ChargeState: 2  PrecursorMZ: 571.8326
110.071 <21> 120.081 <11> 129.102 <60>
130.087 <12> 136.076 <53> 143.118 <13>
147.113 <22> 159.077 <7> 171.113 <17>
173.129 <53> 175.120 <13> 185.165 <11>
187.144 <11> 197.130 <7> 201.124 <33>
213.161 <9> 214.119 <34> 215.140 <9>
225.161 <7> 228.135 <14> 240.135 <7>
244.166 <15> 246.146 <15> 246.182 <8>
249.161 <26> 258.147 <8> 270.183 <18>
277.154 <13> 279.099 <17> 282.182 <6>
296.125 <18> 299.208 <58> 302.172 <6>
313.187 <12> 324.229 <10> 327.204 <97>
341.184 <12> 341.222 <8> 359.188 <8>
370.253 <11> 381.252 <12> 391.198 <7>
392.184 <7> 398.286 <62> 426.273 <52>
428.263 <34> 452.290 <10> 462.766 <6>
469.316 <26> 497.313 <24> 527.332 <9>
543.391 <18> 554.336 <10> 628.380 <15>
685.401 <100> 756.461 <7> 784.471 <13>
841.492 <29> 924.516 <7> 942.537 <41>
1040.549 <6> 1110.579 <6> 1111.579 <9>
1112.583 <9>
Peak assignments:
175.120: y(1) +R
428.263: y(4) +PVG
527.332: y(5) +V
628.380: y(6) +T
685.401: y(7) +G
784.471: y(8) +V
841.492: y(9) +G
942.537: y(10) +T
201.124: b(2) +SI
302.172: b(3) +T
462.766: y(10)-H2O^2
341.184: b(4)-H2O
173.129: a(2)
214.119: int GVG
240.135: int TGV-H2O
258.147: int TGV
Proposed sequence: SITGVGTVPVGR
Assignment confidence: very high
Monoisotopic mass: 1141.6455 Da; Precursor mass error: +4.5 ppm; Backbone bonds with an ion: 8 of 11; Protein: Elongation factor 1-alpha (tuf, Q6LXI1); Residues: 238-249; Termini: one end was not made by the enzyme; Stretches of unproven order: S1-I2, P9-G11

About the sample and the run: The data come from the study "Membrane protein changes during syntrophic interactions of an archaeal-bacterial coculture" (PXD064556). The study covers Nitratidesulfovibrio vulgaris str. Hildenborough and Methanococcus maripaludis S2. The protease here was trypsin. These are HCD spectra acquired on Orbitrap Exploris 480.